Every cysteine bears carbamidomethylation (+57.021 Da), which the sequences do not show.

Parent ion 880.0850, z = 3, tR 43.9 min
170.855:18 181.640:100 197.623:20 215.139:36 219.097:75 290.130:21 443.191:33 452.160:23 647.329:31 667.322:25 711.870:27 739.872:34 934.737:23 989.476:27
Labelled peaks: y2 +AE = 219.097 | y3 +A = 290.130 | b6 = 647.329 | b23²⁺ = 989.476 | b14-NH3²⁺ = 667.322
Suggested sequence: EILSGFHNAGPVAGAGAASGAAAAGGDAAAE [low, 60%]
Measured neutral mass: 2637.233 Da

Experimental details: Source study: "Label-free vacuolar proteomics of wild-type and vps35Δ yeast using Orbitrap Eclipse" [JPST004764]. Species sampled: Saccharomyces cerevisiae. Sample conditions: strain: BY4741; material: isolated vacuoles; genotype: vps35 deletion; time: stationary phase. Digest: trypsin. MS instrument: Orbitrap Eclipse | fragmentation: HCD.